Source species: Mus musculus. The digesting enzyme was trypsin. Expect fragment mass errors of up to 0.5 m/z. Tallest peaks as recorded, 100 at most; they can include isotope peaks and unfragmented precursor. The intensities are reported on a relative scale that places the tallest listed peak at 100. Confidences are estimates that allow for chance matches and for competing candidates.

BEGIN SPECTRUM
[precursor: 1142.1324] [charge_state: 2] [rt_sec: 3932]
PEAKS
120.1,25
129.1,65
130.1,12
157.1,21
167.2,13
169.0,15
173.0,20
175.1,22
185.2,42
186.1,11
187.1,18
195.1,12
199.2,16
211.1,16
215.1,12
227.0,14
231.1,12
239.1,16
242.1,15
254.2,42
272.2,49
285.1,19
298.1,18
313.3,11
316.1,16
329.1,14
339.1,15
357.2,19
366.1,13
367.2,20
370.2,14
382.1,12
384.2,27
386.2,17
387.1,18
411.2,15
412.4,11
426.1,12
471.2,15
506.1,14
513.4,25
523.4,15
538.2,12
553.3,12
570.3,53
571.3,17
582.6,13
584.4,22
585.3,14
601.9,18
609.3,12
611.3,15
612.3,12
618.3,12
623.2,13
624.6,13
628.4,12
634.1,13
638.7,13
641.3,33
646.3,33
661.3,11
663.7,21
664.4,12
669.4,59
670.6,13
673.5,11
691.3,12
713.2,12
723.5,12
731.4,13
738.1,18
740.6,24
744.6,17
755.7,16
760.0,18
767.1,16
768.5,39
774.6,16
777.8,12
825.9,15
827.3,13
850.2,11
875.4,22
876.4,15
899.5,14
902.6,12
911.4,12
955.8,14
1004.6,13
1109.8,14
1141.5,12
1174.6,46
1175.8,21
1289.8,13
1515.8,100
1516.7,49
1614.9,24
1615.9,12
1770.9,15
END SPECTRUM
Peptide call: LASLKGVVPEDAVETLAGSLGTR
Confidence: firm, 99%
Mods: none
Molecular formula: C99H171N27O34
Precursor error: +0.9 ppm
Matched intensity: 43%
Bond coverage: 13 of 22
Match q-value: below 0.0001
Taxon: Mus musculus
Order taken from the database: L1-A2, L4-K5, P9-E10, A12-V13, A17-T22
Marked peaks: y15 = 1515.8 | b7 = 669.4 | b6 = 570.3 | b3 = 272.2 | y15 M+1 = 1516.7 | y12 = 1174.6 | b2 = 185.2 | b3-H2O = 254.2 | b8 = 768.5 | b5 = 513.4 | a8 = 740.6 | y16 = 1614.9 | y9 = 875.4 | y1 = 175.1 | y1-H2O or a2 = 157.1 | y12 M+1 = 1175.8 | b4-H2O = 367.2 | a4 = 357.2 | b6 M+1 = 571.3 | y8 = 774.6 | y18 = 1770.9 | y9 M+1 = 876.4 | b11 = 1109.8 | b2-H2O = 167.2 | b7 M+1 = 670.6 | y10 = 1004.6 | y13 = 1289.8 | b6-NH3 = 553.3 | y16 M+1 = 1615.9 | y7 = 661.3